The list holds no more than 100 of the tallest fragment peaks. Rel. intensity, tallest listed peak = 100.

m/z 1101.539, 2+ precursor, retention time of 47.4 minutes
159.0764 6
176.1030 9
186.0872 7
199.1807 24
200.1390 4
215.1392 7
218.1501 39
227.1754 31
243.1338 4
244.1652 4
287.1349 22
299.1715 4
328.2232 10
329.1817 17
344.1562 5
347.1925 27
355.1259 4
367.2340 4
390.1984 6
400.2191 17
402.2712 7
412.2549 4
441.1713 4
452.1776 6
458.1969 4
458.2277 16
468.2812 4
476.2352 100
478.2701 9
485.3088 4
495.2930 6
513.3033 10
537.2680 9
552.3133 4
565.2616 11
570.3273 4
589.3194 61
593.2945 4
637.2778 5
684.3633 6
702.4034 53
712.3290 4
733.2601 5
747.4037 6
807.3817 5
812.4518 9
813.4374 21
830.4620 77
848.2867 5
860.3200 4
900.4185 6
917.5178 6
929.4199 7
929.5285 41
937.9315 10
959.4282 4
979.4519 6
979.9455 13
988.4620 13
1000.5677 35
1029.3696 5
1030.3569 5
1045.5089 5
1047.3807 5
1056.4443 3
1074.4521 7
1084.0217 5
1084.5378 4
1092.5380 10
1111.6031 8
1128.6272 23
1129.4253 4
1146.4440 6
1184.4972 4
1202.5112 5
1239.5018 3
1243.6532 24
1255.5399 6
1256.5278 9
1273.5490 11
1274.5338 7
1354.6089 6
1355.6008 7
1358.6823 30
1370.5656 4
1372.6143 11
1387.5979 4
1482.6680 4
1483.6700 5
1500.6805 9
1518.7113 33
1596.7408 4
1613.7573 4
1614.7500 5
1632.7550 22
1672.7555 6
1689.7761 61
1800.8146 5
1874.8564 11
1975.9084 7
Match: ILTGQGNC[+57.0215]DDQAVQLIEEAK
How sure: 99%
Modifications: carbamidomethylation on C8
Explained intensity: 86%
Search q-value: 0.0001
Protein's organism: Synechocystis sp.
Order not fixed by the main ion series: G4-Q5, A19-K20
Fragment matches:
159.0764	TG internal
186.0872	GQ internal
199.1807	a2
200.1390	y2-H2O
215.1392	LT internal
218.1501	y2
227.1754	b2
243.1338	IE internal
287.1349	TGQ internal
299.1715	QAV internal
328.2232	b3
329.1817	y3-H2O
344.1562	TGQG internal
347.1925	y3
367.2340	b4-H2O
400.2191	LTGQ internal
412.2549	AVQL internal
458.2277	y4-H2O
476.2352	y4
485.3088	a5
495.2930	b5-H2O
513.3033	b5
552.3133	b6-H2O
570.3273	b6
589.3194	y5
684.3633	b7
702.4034	y6
812.4518	y7-H2O
813.4374	y7-NH3
830.4620	y7
900.4185	y16-H2O++
929.4199	y17-NH3++
929.5285	y8
937.9315	y17++
959.4282	b9
979.4519	y18-H2O++
979.9455	y18-NH3++
988.4620	y18++
1000.5677	y9
1056.4443	b10-H2O
1074.4521	b10
1092.5380	p-H2O++
1111.6031	y10-NH3
1128.6272	y10
1184.4972	b11-H2O
1202.5112	b11
1243.6532	y11
1255.5399	b12-H2O
1256.5278	b12-NH3
1273.5490	b12
1354.6089	b13-H2O
1355.6008	b13-NH3
1358.6823	y12
1372.6143	b13
1482.6680	b14-H2O
1483.6700	b14-H2O iso1
1500.6805	b14
1518.7113	y13
1596.7408	b15-NH3
1613.7573	b15
1614.7500	y14-H2O
1632.7550	y14
1672.7555	y15-NH3
1689.7761	y15
1800.8146	y16-NH3
1874.8564	y17
1975.9084	y18

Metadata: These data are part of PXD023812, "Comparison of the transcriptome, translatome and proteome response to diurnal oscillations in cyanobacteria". The sample analysed here came from Synechocystis sp. PCC 6803 substr. GT-I. Experimental condition: strain: PCC 6803 substrain GT-I; material: cells; medium: BG-11; setting: turbidostat photobioreactor, artificial day-night light regime, 7% CO2. Proteins were cut into peptides with trypsin. Acquisition: HCD on Q Exactive HF.